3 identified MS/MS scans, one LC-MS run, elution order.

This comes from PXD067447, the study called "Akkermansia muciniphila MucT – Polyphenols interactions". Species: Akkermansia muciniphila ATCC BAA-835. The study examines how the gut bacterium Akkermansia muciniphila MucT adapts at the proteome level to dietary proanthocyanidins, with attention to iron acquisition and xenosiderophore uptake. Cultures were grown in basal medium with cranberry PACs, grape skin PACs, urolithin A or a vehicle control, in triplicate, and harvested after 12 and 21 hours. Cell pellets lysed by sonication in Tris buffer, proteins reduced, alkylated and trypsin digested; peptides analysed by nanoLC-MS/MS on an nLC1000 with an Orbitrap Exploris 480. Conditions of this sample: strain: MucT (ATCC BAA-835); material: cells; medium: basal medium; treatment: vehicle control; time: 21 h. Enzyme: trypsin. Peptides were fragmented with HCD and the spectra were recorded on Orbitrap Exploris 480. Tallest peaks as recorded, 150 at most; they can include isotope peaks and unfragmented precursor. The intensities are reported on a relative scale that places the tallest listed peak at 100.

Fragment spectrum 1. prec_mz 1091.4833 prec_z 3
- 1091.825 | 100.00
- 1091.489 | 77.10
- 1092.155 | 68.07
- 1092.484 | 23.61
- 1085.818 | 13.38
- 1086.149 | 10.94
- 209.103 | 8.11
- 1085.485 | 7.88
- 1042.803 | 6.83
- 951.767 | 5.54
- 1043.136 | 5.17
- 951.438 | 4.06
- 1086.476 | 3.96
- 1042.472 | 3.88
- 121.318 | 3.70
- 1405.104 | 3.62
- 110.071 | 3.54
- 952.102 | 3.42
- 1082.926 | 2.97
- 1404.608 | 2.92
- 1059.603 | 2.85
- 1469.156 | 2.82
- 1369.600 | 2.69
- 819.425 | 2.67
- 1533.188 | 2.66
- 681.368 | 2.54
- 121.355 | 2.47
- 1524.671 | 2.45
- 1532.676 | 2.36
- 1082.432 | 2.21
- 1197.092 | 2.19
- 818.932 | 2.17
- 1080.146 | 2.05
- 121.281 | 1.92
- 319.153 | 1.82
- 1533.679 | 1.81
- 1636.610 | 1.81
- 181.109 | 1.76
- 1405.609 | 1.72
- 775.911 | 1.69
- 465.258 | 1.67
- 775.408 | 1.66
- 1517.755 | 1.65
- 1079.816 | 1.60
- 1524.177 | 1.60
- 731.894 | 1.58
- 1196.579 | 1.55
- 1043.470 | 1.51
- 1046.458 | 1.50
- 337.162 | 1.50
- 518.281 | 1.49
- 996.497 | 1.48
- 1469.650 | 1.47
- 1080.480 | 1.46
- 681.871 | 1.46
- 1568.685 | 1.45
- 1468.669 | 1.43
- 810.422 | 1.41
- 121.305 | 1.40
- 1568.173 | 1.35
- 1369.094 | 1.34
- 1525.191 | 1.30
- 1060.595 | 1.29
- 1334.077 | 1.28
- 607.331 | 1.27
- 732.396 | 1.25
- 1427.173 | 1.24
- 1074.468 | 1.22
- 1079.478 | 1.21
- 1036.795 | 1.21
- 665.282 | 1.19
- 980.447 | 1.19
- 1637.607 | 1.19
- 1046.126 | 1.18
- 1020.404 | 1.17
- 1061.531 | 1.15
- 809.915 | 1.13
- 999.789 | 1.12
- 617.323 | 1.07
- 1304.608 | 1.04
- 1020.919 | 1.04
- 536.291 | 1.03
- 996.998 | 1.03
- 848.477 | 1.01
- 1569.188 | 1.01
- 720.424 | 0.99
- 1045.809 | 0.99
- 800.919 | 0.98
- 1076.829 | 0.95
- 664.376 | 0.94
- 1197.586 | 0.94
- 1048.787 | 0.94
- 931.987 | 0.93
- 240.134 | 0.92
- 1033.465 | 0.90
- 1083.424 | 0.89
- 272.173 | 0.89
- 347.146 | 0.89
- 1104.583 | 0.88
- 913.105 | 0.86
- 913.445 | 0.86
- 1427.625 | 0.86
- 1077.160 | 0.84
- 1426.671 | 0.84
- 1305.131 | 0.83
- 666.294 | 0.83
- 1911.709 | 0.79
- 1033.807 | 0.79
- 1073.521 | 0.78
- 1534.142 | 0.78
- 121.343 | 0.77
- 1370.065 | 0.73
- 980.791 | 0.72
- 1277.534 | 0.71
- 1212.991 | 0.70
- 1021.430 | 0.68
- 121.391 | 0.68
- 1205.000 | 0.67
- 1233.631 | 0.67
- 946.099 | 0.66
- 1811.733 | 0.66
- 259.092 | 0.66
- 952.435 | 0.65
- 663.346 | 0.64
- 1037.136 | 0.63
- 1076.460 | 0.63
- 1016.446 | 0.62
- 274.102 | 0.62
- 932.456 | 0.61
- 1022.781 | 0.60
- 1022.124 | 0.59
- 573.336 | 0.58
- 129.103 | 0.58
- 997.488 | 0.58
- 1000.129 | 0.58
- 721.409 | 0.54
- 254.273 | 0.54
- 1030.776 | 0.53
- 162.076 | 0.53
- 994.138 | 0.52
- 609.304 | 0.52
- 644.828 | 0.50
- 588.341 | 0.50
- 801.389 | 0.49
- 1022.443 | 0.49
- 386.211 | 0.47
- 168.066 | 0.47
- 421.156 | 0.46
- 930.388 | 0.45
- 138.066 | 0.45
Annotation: 421.156 (y4); 1636.610 (y14); 1911.709 (y17); 1020.404 (y18++); 1212.991 (y21++); 1369.094 (y24++); 1404.608 (y25++); 1468.669 (y26++); 1532.676 (y27++); 1022.124 (y27+++); 1568.173 (y28++); 209.103 (b2); 337.162 (b3); 465.258 (b4); 536.291 (b5); 607.331 (b6); 720.424 (b7); 848.477 (b8); 1104.583 (b10); 1233.631 (b11); 617.323 (b11++); 681.368 (b12++); 731.894 (b13++); 775.408 (b14++); 818.932 (b15++); 931.987 (b17++); 996.497 (b18++); 1196.579 (b21++); 1304.608 (b23++); 1426.671 (b25++); 259.092 (y2-H2O); 1524.177 (y27-NH3++); 319.153 (b3-H2O); 518.281 (b5-H2O); 809.915 (b15-H2O++); 810.422 (b15-NH3++); 181.109 (a2); 1085.485 (precursor-H2O+++); 1091.489 (precursor+++); 274.102 (internal SGE); 110.071 (H immonium); 681.871 (b12++ isotope); 732.396 (b13++ isotope); 775.911 (b14++ isotope); 996.998 (b18++ isotope); 1085.818 (precursor-H2O+++ isotope); 1086.149 (precursor-H2O+++ 2nd isotope); 1086.476 (precursor-H2O+++ 3rd isotope); 1091.825 (precursor+++ isotope); 1092.155 (precursor+++ 2nd isotope); 1092.484 (precursor+++ 3rd isotope); 1369.600 (y24++ isotope); 1405.104 (y25++ isotope); 1405.609 (y25++ 2nd isotope); 1427.173 (b25++ isotope); 1524.671 (y27-NH3++ isotope); 1533.188 (y27++ isotope); 1533.679 (y27++ 2nd isotope); 1568.685 (y28++ isotope); 1569.188 (y28++ 2nd isotope); 1637.607 (y14 isotope)
First choice: HAQKAALQQQEKTSSPEEERDSEEDSGEE
Chance of being right: 99%
Alternatives: n/a
Modifications: none
Protein: Uncharacterized protein (Amuc_1129, B2UR70)

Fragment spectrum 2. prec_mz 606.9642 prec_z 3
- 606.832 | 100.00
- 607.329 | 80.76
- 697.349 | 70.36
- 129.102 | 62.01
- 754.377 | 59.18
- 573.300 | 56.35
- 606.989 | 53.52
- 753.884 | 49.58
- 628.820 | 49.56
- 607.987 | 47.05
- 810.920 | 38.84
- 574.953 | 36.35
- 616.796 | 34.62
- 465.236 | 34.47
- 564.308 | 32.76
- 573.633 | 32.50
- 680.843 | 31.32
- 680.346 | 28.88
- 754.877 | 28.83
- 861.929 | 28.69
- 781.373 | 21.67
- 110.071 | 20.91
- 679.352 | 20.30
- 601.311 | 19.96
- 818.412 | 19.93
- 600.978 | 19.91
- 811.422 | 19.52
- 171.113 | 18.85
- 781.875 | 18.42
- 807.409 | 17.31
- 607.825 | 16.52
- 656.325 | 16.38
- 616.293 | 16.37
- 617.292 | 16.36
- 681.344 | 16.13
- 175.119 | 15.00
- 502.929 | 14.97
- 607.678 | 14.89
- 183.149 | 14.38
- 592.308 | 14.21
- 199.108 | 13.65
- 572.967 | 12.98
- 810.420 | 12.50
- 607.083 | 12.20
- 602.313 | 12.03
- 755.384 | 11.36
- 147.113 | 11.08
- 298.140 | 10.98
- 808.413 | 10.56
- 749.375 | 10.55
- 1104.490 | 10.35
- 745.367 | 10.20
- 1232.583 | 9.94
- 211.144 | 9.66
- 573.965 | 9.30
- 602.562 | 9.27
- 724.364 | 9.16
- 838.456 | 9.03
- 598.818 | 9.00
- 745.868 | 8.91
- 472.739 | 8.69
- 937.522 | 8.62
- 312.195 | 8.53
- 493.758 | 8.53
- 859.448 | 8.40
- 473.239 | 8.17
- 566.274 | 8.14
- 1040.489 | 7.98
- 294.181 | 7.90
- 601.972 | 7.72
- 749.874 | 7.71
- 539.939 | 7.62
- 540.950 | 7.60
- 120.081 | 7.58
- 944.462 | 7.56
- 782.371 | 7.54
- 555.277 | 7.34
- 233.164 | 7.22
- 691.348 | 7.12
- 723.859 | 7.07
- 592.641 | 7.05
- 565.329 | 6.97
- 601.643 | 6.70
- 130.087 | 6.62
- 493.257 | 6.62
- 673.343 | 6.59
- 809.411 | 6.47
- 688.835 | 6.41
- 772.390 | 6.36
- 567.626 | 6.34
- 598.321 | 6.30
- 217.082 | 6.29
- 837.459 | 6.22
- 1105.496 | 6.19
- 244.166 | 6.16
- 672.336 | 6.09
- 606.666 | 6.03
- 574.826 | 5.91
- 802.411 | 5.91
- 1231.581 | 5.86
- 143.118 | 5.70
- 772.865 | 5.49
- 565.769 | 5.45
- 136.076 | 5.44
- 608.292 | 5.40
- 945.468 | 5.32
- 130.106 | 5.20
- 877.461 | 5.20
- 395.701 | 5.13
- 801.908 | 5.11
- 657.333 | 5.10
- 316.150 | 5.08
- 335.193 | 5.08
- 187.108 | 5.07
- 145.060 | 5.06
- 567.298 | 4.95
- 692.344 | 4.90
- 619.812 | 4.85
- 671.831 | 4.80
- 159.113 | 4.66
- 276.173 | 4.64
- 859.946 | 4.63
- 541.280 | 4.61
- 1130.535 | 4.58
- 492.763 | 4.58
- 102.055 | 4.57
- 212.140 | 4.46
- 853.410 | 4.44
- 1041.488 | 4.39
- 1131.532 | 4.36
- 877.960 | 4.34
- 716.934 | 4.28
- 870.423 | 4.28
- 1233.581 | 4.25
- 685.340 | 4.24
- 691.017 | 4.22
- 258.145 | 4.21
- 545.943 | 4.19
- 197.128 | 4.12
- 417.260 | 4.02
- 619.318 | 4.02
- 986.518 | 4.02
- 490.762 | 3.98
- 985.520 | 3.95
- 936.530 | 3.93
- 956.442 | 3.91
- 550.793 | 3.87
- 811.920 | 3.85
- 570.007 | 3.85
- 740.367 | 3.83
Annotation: 147.113 (y1); 335.193 (y3); 555.277 (y5); 656.325 (y6); 870.423 (y8); 1104.490 (y10); 1232.583 (y11); 616.796 (y11++); 673.343 (y12++); 723.859 (y13++); 781.373 (y14++); 145.060 (b2); 258.145 (b3); 129.102 (y1-H2O); 130.087 (y1-NH3); 1040.489 (y10-CH4SO); 749.375 (y14-CH4SO++); 772.865 (y14-NH3++); 136.076 (Y immonium); 130.106 (y1-H2O isotope); 617.292 (y11++ isotope); 657.333 (y6 isotope); 724.364 (y13++ isotope); 749.874 (y14-CH4SO++ isotope); 781.875 (y14++ isotope); 782.371 (y14++ 2nd isotope); 1041.488 (y10-CH4SO isotope); 1105.496 (y10 isotope); 1233.581 (y11 isotope)
First choice: SGIDTIKSM(ox)DVTGYSTK
Chance of being right: 90%
Alternatives: n/a
Modifications: oxidation on M9
Protein: 3-oxoacyl-[acyl-carrier-protein] synthase 2 (Amuc_1327, B2UKM8)

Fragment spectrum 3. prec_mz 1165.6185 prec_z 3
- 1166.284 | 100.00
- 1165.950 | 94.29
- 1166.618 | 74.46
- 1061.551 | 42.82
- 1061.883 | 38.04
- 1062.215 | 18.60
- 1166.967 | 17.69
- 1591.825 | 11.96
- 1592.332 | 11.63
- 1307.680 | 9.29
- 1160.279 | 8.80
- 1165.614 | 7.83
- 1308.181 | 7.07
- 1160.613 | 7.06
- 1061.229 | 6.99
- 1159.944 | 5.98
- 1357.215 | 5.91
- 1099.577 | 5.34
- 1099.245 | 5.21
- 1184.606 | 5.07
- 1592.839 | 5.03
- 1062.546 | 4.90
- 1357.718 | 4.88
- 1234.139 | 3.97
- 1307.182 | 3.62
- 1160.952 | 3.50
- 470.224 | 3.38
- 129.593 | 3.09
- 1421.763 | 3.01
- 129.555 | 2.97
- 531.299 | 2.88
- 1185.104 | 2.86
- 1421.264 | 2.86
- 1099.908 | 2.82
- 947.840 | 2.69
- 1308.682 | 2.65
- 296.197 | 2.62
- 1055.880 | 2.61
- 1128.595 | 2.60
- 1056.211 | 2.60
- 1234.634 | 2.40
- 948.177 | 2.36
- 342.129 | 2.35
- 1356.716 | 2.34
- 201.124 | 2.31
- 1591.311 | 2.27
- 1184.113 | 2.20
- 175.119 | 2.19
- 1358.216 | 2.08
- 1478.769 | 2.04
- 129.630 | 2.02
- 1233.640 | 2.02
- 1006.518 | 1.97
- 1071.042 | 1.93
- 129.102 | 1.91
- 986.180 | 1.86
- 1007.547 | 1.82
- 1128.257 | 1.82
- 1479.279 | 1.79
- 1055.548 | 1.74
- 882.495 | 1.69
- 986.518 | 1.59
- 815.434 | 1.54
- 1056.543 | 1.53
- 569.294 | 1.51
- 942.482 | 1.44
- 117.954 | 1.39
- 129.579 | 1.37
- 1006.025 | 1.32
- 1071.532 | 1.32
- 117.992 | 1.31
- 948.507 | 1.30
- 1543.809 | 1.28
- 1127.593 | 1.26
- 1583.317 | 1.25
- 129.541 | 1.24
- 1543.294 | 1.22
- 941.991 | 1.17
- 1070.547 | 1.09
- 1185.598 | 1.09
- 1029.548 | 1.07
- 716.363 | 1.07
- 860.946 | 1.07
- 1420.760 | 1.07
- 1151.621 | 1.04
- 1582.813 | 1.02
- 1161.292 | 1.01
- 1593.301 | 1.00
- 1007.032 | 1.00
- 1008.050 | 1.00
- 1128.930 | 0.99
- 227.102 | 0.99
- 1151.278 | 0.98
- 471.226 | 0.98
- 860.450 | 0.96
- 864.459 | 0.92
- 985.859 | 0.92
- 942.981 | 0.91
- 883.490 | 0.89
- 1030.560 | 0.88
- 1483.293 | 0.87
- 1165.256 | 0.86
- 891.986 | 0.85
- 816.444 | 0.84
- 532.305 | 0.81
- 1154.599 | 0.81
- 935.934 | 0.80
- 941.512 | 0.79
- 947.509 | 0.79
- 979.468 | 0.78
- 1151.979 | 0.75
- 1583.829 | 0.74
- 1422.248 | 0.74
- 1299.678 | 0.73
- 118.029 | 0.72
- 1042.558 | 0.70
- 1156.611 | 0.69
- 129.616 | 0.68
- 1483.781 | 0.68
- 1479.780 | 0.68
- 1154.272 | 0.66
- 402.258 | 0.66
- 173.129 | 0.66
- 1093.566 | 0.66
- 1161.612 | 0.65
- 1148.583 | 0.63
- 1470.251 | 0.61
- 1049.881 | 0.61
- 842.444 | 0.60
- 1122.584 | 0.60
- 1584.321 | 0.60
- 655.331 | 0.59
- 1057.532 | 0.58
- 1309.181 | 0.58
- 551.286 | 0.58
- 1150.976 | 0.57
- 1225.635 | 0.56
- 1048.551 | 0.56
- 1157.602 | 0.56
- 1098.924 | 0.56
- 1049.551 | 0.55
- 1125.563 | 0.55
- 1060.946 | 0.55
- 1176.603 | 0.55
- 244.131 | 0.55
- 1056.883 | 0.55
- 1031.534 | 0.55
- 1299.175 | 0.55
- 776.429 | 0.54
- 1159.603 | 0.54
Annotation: 175.119 (y1); 402.258 (y3); 531.299 (y4); 1048.551 (y9); 860.450 (y17++); 941.991 (y18++); 1006.025 (y19++); 1070.547 (y20++); 1184.113 (y22++); 1233.640 (y23++); 1307.182 (y24++); 1356.716 (y25++); 1420.760 (y26++); 1591.311 (y29++); 201.124 (b2); 655.331 (b6); 882.495 (b8); 1029.548 (b9); 1582.813 (b30++); 1031.534 (y9-NH3); 1061.551 (y20-H2O++); 296.197 (b3-H2O); 1225.635 (b11-NH3); 1307.680 (b25-NH3++); 173.129 (a2); 1159.603 (precursor-H2O+++); 1159.944 (precursor-NH3+++); 1165.614 (precursor+++); 227.102 (internal PE); 244.131 (internal DK); 342.129 (internal PED); 470.224 (internal PEDK); 569.294 (internal PEDKV); 716.363 (internal PEDKVF); 471.226 (internal PEDK isotope); 532.305 (y4 isotope); 860.946 (y17++ isotope); 1006.518 (y19++ isotope); 1030.560 (b9 isotope); 1049.551 (y9 isotope); 1071.042 (y20++ isotope); 1160.279 (precursor-NH3+++ isotope); 1160.613 (precursor-NH3+++ 2nd isotope); 1160.952 (precursor-NH3+++ 3rd isotope); 1184.606 (y22++ isotope); 1185.104 (y22++ 2nd isotope); 1185.598 (y22++ 3rd isotope); 1234.139 (y23++ isotope); 1234.634 (y23++ 2nd isotope); 1308.181 (b25-NH3++ isotope); 1308.682 (b25-NH3++ 2nd isotope); 1309.181 (b25-NH3++ 3rd isotope); 1357.215 (y25++ isotope); 1357.718 (y25++ 2nd isotope); 1358.216 (y25++ 3rd isotope); 1421.264 (y26++ isotope); 1421.763 (y26++ 2nd isotope); 1583.317 (b30++ isotope); 1583.829 (b30++ 2nd isotope); 1584.321 (b30++ 3rd isotope)
First choice: LSIPEDKVFVNIEKYGNTSAAAVAIAFDEARR
Chance of being right: 99%
Alternatives: n/a
Modifications: none
Protein: Beta-ketoacyl-[acyl-carrier-protein] synthase III (fabH, B2UPJ0)